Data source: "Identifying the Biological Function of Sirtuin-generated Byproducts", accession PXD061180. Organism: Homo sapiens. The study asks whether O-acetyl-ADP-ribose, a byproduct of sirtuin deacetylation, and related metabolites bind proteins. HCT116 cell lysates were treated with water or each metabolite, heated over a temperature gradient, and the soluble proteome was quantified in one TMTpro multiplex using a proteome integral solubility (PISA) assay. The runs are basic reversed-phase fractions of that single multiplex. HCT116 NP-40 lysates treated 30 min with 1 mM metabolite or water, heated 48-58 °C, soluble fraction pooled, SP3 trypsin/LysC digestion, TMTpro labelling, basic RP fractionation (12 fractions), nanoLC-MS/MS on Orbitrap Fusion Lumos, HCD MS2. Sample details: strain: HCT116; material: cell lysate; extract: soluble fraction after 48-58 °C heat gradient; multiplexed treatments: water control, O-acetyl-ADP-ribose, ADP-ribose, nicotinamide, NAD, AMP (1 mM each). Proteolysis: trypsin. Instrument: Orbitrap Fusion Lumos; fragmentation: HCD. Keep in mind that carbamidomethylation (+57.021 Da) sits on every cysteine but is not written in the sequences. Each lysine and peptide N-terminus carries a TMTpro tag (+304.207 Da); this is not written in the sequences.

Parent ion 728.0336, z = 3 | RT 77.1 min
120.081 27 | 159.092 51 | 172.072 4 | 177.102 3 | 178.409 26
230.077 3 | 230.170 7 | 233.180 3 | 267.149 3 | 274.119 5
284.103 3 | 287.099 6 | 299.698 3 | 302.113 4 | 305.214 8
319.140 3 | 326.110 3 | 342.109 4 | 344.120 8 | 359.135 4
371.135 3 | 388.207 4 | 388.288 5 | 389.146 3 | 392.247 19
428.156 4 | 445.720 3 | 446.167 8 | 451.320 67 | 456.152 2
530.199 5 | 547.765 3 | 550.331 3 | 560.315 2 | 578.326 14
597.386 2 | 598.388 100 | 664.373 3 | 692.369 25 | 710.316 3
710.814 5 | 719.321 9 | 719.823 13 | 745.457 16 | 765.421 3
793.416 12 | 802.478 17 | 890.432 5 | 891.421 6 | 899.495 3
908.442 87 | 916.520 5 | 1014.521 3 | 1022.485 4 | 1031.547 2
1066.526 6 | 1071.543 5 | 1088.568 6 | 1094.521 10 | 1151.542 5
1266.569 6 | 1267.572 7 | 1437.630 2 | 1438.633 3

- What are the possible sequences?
  1. SWNTDWGDNGFFK (0.99)

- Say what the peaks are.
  {"y2": 598.388, "b5": 908.442, "y1": 451.320, "immonium W": 159.092, "immonium F": 120.081, "b3": 692.369, "b1": 392.247, "y4": 802.478, "y3": 745.457, "b2": 578.326, "b4": 793.416, "b6": 1094.521, "internal-GDNG": 344.120, "cleaved tag": 305.214, "b8 isotope": 1267.572, "b5-NH3": 891.421, "internal-GDN": 287.099, "a6": 1066.526, "y7": 1088.568, "b8": 1266.569, "y5": 916.520, "internal-DW-CO": 274.119, "b5-H2O": 890.432, "y7-NH3": 1071.543, "b7": 1151.542, "internal-NG": 172.072, "internal-DWG": 359.135, "internal-DW": 302.113, "b10 isotope": 1438.633, "a3": 664.373, "a2": 550.331, "a4": 765.421, "internal-NGF": 319.140, "y2^2": 299.698, "y5-NH3": 899.495, "y6-NH3": 1014.521, "internal-DN": 230.077, "b10": 1437.630, "y6": 1031.547, "b2-H2O": 560.315}

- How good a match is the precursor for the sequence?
  The error is +0.6 ppm relative to the theoretical m/z of 728.0332.

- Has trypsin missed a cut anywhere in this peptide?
  Zero.

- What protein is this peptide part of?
  Cathepsin B (CTSB, P07858), residues 299 to 311.